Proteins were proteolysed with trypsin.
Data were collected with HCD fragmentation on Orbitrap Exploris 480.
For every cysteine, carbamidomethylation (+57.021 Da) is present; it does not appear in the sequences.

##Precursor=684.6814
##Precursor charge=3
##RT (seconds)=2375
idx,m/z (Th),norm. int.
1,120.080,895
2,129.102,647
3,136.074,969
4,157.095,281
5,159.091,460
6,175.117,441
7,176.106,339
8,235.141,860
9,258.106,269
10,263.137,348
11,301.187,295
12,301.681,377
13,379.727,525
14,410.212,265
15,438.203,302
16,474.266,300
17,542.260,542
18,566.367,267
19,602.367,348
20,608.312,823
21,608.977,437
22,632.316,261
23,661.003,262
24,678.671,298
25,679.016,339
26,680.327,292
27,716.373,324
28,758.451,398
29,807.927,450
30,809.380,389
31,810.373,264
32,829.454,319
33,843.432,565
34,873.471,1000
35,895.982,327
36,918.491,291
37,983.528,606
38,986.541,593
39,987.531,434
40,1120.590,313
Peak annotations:
ion	m/z
y1	175.117
y4	474.266
y5	602.367
y5 2+	301.681
y7	758.451
y7 2+	379.727
y8	873.471
y9	986.541
y14 2+	807.927
y15 2+	843.432
y16 3+	608.312
y18 3+	661.003
b5	438.203
b7	680.327
b8	809.380
a5	410.212
precursor-H2O 3+	678.671
precursor-NH3 3+	679.016
Likeliest peptide: ASAHAEIEQELN(+0.98)GVKDALR [confident, 99%]
Modified residues: deamidation on N12
Molecular formula: C86H142N26O32
Monoisotopic mass: 2051.0283 Da
Matched intensity: 45%
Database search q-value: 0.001
Measured neutral mass: 2051.022 Da
Residues whose order the peaks leave open: S2-A3, E6-I7, Q9-E10, G13-V14, D16-L18